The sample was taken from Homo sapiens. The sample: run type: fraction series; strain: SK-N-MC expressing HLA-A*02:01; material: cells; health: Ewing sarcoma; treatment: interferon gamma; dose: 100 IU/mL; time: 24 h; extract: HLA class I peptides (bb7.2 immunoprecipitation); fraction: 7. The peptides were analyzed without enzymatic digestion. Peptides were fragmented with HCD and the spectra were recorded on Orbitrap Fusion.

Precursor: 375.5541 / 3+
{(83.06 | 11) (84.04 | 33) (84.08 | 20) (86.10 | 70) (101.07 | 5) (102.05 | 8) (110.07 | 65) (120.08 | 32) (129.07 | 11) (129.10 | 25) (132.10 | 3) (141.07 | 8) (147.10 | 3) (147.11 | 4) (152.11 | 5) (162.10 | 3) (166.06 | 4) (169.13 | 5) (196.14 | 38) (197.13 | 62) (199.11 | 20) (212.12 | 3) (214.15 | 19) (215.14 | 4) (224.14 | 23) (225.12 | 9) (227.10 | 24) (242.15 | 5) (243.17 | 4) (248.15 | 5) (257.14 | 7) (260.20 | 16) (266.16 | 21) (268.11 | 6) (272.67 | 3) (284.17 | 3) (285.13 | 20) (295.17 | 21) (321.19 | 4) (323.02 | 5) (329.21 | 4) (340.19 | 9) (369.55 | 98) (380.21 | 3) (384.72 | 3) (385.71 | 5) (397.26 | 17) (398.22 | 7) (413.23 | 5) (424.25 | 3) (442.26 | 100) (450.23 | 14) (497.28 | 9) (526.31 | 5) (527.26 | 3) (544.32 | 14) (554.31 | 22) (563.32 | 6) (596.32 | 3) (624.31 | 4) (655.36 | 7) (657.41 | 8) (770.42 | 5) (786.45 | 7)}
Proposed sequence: QLPELFHKI - 0.99
Elemental formula: C54H85N13O13
Theoretical neutral mass: 1123.6390 Da
Cleavages seen: 7 of 8
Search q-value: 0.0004
Measured neutral mass: 1123.640 Da
Labelled peaks:
ion	m/z
y7^2+	442.26
precursor-18^3+	369.55
L/I immonium	86.10
H immonium	110.07
E-18 immonium	84.04
F immonium	120.08
int(PE)	227.10
b2-18	224.14
int(HK)	266.16
y7^3+	295.17
K-17 immonium	84.08
int(FH)	285.13
int(PE-28)	199.11
a2	214.15
y3	397.26
y2	260.20
b4-18	450.23
y4	544.32
int(LPE)	340.19
b2-17	225.12
b8^2+	497.28
y5	657.41
E immonium	102.05
int(LFH)	398.22
int(FH-28)	257.14
y6	786.45
b5-18	563.32
b2	242.15
a1	101.07
y4-18	526.31
int(FHK)	413.23
y5^2+	329.21
int(PELFH)	624.31
y2-17	243.17
b3-18	321.19
int(ELFH)	527.26
y4^2+	272.67
y6-18^2+	384.72
y1	132.10